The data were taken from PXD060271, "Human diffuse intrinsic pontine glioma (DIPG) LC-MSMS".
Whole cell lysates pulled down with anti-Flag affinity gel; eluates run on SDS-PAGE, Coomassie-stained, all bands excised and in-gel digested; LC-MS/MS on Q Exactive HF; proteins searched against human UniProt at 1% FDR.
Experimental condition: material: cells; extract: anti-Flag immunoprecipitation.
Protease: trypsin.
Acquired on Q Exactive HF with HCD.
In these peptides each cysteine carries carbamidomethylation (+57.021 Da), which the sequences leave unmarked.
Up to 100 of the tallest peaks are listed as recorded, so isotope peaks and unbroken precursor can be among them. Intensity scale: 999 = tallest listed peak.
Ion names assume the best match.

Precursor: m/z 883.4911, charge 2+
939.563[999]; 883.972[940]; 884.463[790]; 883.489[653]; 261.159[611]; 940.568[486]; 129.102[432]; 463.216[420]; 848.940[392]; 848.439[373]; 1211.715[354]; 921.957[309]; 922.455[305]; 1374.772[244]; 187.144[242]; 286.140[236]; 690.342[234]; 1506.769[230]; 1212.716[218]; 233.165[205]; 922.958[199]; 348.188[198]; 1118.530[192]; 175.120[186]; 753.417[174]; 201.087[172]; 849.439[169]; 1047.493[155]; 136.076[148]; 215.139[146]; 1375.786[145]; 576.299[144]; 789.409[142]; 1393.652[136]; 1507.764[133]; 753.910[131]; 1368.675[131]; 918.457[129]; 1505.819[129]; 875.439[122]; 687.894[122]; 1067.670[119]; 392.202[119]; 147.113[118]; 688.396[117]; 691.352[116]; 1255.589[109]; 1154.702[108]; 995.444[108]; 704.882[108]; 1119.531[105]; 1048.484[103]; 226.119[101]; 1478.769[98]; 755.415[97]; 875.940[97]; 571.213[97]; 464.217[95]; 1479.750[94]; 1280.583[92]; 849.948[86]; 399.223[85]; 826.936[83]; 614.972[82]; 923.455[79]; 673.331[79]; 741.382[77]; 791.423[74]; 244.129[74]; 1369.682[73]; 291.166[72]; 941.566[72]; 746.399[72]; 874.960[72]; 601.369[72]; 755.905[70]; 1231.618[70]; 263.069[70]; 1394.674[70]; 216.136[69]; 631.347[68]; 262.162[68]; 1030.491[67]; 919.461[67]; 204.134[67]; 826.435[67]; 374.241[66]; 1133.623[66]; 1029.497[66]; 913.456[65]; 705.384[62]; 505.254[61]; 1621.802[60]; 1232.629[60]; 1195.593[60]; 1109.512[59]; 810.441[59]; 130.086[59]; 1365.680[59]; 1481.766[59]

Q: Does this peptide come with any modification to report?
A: Nope.

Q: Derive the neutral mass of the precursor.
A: Using (m/z − 1.00728) × 2, the mass is 1764.968 Da.

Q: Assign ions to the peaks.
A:
y1: 175.120
y5: 601.369
y8: 939.563
y9: 1067.670
y10: 1154.702
y11: 1211.715
y12: 1374.772
y12^2: 687.894
y13: 1505.819
y13^2: 753.417
b2: 261.159
b3: 392.202
b12: 1365.680
b13: 1478.769
a2: 233.165
prec-NH3^2: 874.960
prec^2: 883.489
imm. Y: 136.076
b2 isotope: 262.162
y12^2 isotope: 688.396
y8 isotope: 940.568
y8 2nd isotope: 941.566
y11 isotope: 1212.716
y12 isotope: 1375.786

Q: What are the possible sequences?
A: FLMYGSKPQIAEIIR
Probability correct: 0.99
Other possibilities: nothing close

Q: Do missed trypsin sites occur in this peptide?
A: None present.

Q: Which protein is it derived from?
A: Pumilio homolog 3 (PUM3, Q15397), residues 222 to 236.